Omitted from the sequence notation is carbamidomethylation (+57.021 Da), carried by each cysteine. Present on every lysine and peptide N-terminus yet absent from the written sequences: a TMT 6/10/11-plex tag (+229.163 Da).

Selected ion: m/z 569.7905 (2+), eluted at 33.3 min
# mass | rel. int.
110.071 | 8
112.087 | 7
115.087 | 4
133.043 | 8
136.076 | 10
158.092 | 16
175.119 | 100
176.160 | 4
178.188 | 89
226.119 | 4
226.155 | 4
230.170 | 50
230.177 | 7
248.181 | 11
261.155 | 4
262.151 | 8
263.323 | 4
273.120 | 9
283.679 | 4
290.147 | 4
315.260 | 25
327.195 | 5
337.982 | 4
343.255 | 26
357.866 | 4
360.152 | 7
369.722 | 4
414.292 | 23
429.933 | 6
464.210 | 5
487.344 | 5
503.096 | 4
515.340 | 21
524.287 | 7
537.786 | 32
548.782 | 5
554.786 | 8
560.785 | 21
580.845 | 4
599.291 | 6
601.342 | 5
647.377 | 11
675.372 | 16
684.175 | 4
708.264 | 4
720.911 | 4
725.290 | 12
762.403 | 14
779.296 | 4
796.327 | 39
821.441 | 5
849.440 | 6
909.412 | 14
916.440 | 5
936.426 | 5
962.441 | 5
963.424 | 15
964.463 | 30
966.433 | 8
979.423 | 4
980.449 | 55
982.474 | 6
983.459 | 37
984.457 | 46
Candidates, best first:
* LATCSSDR: 0.99
Elemental formula: C42[13C]4H80N13[15N]O17S | Explained intensity: 50% | Bonds covered: 7 of 7 | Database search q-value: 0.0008 | Organism: Homo sapiens | Precursor neutral mass: 1137.566 Da | Residues whose order the peaks leave open: none
What each peak is:
imm(R-NH3) 112.087
imm(C(cam)) 133.043
y(1)-NH3 158.092
y(1) 175.119
tag ion 230.170
y(2)-NH3 273.120
y(2) 290.147
a(1) 315.260
b(1) 343.255
y(3)-NH3 360.152
b(2) 414.292
y(4) 464.210
a(3) 487.344
b(3) 515.340
precursor-H2O 2+ 560.785
a(4) 647.377
b(4) 675.372
y(6)-NH3 708.264
y(6) 725.290
b(5) 762.403
y(7)-NH3 779.296
y(7) 796.327
a(6) 821.441
b(6) 849.440
b(7) 964.463

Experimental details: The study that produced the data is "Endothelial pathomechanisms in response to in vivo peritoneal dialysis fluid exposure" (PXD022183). The sample analysed here came from Homo sapiens. Peptides were generated by digestion with trypsin. Mass spectrometer Q Exactive, fragmentation HCD.